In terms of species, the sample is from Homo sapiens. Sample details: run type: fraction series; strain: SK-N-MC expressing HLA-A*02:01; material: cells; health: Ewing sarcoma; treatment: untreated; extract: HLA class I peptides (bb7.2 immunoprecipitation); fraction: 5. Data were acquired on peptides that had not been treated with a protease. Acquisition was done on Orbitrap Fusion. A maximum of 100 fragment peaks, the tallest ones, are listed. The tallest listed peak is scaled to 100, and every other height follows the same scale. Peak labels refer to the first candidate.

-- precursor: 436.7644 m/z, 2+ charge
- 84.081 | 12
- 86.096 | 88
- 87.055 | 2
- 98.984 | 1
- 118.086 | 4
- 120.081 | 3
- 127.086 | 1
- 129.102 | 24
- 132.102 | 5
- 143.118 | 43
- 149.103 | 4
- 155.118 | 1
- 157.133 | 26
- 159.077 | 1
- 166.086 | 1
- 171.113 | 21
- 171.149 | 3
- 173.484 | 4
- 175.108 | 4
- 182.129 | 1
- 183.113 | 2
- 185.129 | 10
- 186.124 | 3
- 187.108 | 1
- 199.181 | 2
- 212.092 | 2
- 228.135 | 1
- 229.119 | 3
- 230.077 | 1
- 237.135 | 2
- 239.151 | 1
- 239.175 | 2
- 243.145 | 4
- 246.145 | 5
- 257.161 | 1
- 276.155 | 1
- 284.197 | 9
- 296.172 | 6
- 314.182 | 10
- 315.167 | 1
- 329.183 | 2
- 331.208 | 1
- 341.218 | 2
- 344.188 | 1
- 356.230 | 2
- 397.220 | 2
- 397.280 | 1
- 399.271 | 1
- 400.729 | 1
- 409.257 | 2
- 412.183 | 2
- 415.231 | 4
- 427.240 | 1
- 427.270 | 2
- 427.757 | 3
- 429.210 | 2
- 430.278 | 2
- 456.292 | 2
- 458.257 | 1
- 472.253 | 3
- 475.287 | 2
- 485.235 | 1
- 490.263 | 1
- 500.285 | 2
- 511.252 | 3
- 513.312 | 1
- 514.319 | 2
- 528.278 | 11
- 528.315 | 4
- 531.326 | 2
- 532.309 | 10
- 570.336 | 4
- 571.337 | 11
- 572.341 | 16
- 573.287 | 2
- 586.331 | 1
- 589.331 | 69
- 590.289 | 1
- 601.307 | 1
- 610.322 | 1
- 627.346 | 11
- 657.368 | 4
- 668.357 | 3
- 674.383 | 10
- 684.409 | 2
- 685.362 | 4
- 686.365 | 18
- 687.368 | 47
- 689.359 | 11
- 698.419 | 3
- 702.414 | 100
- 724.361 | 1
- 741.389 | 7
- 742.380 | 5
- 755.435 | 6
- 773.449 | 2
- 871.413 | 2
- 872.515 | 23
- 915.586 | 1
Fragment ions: imm K-NH3 84.081, imm L/I 86.096, y1 118.086, a2 143.118, internal-TG 159.077, b2 171.113, y2 175.108, internal-GK 186.124, internal-IGG 228.135, internal-GGK 243.145, internal-GKA 257.161, y3 276.155, b3 284.197, internal-GGKA 314.182, y4-H2O 329.183, b4 341.218, internal-IGGK 356.230, parent-H2O²⁺ 427.757, y5-NH3 458.257, y5 475.287, y6 532.309, y7 589.331, y8-H2O 684.409, b8 698.419, y8 702.414, b9 755.435, parent 872.515
Suggested sequence: GIIGGKATGV
Reliability: 0.99
PTMs: none | Chemical formula: C38H69N11O12 | Theoretical neutral mass: 871.5127 Da | Precursor error: +1.8 ppm | Matched intensity: 57% | Bonds covered: 7 of 9 | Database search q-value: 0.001 | Protein match: Multiple PDZ domain protein (MPDZ, O75970) | Protein positions: 270-279 | Order taken from the database: G1-I2, K6-A7
Further peaks fit a co-eluting peptide: ALDGGPRAL (2+), giving y1 132.102, b2 185.129, y4 456.292, b6 511.252, y5 513.312, y6 570.336, y7 685.362